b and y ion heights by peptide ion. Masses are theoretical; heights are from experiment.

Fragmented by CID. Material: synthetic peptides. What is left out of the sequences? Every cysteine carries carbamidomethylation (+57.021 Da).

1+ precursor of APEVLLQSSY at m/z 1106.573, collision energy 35
1035.536 [3] = y9
938.483 [2] = y8
925.499 [40] = b9
838.467 [39] = b8
809.440 [6] = y7
751.435 [100] = b7
710.372 [15] = y6
623.376 [71] = b6
597.288 [16] = y5
510.292 [33] = b5
484.204 [6] = y4
397.208 [10] = b4

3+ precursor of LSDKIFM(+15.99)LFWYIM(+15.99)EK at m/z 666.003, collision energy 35
1297.665 [2] = b10
1145.570 [4] = y8
1111.586 [21] = b9
1032.486 [12] = y7
964.517 [26] = b8
941.960 [7] = y14²⁺
925.449 [7] = b14²⁺
898.444 [15] = y13²⁺
885.417 [100] = y6
860.927 [11] = b13²⁺
851.433 [15] = b7
840.930 [10] = y12²⁺
787.410 [21] = b12²⁺
776.883 [4] = y11²⁺
730.868 [21] = b11²⁺
720.341 [5] = y10²⁺
704.398 [10] = b6
699.338 [72] = y5
649.336 [91] = b10²⁺
573.289 [9] = y8²⁺
557.329 [20] = b5
556.296 [44] = b9²⁺
536.275 [40] = y4
516.747 [16] = y7²⁺
482.762 [20] = b8²⁺
444.245 [7] = b4
443.212 [25] = y6²⁺
426.220 [9] = b7²⁺
423.191 [20] = y3
350.173 [4] = y5²⁺
316.150 [2] = b3
279.168 [3] = b5²⁺
276.155 [4] = y2
201.123 [4] = b2

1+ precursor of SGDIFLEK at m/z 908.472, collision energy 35
764.419 [9] = y6
762.367 [26] = b7
649.392 [100] = y5
633.324 [27] = b6
536.308 [37] = y4
520.240 [32] = b5
389.239 [28] = y3
373.172 [9] = b4
276.155 [3] = y2
260.088 [2] = b3

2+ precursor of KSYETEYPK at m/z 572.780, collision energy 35
1016.457 [100] = y8
998.447 [19] = b8
929.425 [32] = y7
901.394 [47] = b7
766.362 [16] = y6
738.330 [26] = b6
637.319 [19] = y5
609.288 [1] = b5
536.271 [10] = y4
508.240 [8] = b4
499.727 [4] = b8²⁺
451.201 [1] = b7²⁺
407.229 [33] = y3
379.198 [3] = b3
244.166 [26] = y2
216.134 [3] = b2

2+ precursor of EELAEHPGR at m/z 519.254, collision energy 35
863.389 [4] = b8
806.368 [1] = b7
779.416 [25] = y7
709.315 [33] = b6
666.332 [48] = y6
595.295 [43] = y5
572.256 [7] = b5
466.252 [73] = y4
454.733 [15] = y8²⁺
443.214 [5] = b4
390.212 [68] = y7²⁺
372.177 [9] = b3
355.161 [4] = b6²⁺
333.670 [10] = y6²⁺
329.193 [100] = y3
298.151 [2] = y5²⁺
259.092 [15] = b2
233.630 [3] = y4²⁺
232.140 [2] = y2
175.119 [5] = y1

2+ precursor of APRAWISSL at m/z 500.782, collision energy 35
869.463 [23] = b8
832.468 [1] = y7
782.431 [68] = b7
695.399 [100] = b6
676.366 [4] = y6
605.329 [2] = y5
582.315 [18] = b5
465.264 [6] = y8²⁺
435.235 [50] = b8²⁺
419.250 [9] = y4
416.737 [20] = y7²⁺
396.235 [4] = b4
391.719 [5] = b7²⁺
348.203 [4] = b6²⁺
325.198 [6] = b3
306.166 [32] = y3
219.134 [38] = y2

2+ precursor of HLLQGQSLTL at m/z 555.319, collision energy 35
978.537 [5] = b9
877.489 [39] = b8
859.488 [2] = y8
764.405 [5] = b7
746.404 [4] = y7
677.373 [19] = b6
618.346 [5] = y6
561.324 [2] = y5
492.293 [6] = b4
489.772 [100] = b9²⁺
439.248 [9] = b8²⁺
433.266 [11] = y4
364.234 [2] = b3
346.234 [4] = y3
251.150 [1] = b2
233.150 [21] = y2

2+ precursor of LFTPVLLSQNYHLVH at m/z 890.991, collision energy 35
1625.905 [13] = b14
1526.837 [3] = b13
1520.822 [1] = y13
1419.774 [12] = y12
1413.753 [4] = b12
1322.722 [3] = y11
1276.694 [2] = b11
1223.653 [17] = y10
1113.630 [2] = b10
1110.569 [30] = y9
999.587 [8] = b9
997.485 [50] = y8
910.453 [6] = y7
871.529 [4] = b8
834.449 [5] = y14²⁺
813.456 [4] = b14²⁺
784.497 [7] = b7
782.394 [9] = y6
763.922 [1] = b13²⁺
760.915 [54] = y13²⁺
710.391 [100] = y12²⁺
671.413 [6] = b6
668.352 [5] = y5
661.864 [1] = y11²⁺
612.330 [6] = y10²⁺
558.329 [3] = b5
505.288 [7] = y4
368.229 [3] = y3
362.207 [3] = b3

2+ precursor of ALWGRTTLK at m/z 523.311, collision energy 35
899.510 [32] = b8
861.494 [38] = y7
786.426 [11] = b7
685.378 [2] = b6
675.415 [27] = y6
618.393 [1] = y5
584.330 [4] = b5
487.793 [19] = y8²⁺
462.292 [3] = y4
450.259 [2] = b8²⁺
431.251 [100] = y7²⁺
428.229 [2] = b4
371.208 [2] = b3
361.245 [2] = y3
260.197 [4] = y2
185.128 [5] = b2

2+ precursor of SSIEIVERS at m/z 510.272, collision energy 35
914.494 [4] = b8
845.473 [4] = y7
758.393 [3] = b7
732.389 [16] = y6
629.350 [6] = b6
603.346 [18] = y5
530.282 [9] = b5
490.262 [28] = y4
466.756 [3] = y8²⁺
457.751 [100] = b8²⁺
423.240 [12] = y7²⁺
417.198 [10] = b4
391.194 [13] = y3
288.155 [3] = b3
262.151 [6] = y2
175.071 [1] = b2

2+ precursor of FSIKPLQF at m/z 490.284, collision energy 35
832.493 [5] = y7
814.482 [88] = b7
745.461 [29] = y6
686.424 [15] = b6
632.377 [14] = y5
504.282 [13] = y4
476.287 [11] = b4
416.750 [7] = y7²⁺
407.745 [100] = b7²⁺
407.229 [4] = y3
373.234 [3] = y6²⁺
348.192 [4] = b3
343.715 [7] = b6²⁺
294.145 [5] = y2
235.108 [19] = b2
166.086 [41] = y1

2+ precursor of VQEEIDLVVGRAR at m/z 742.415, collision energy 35
1309.711 [11] = b12
1256.696 [4] = y11
1238.674 [6] = b11
1127.653 [2] = y10
1082.573 [1] = b10
1025.551 [3] = b9
998.611 [8] = y9
926.483 [3] = b8
885.526 [8] = y8
827.415 [2] = b7
770.500 [100] = y7
714.330 [23] = b6
692.881 [5] = y12²⁺
657.415 [7] = y6
628.852 [13] = y11²⁺
619.841 [4] = b11²⁺
599.304 [7] = b5
564.330 [34] = y10²⁺
558.347 [11] = y5
499.809 [17] = y9²⁺
486.219 [10] = b4
459.279 [5] = y4
443.267 [8] = y8²⁺
402.257 [6] = y3
385.753 [58] = y7²⁺
357.177 [10] = b3
329.211 [2] = y6²⁺
246.156 [4] = y2
228.134 [5] = b2

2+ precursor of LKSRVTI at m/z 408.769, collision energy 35
703.446 [8] = y6
685.436 [4] = b6
584.388 [5] = b5
575.351 [100] = y5
488.319 [3] = y4
485.319 [1] = b4
352.227 [44] = y6²⁺
343.221 [22] = b6²⁺
329.218 [2] = b3
243.163 [1] = b4²⁺
242.186 [12] = b2
233.150 [3] = y2
132.102 [2] = y1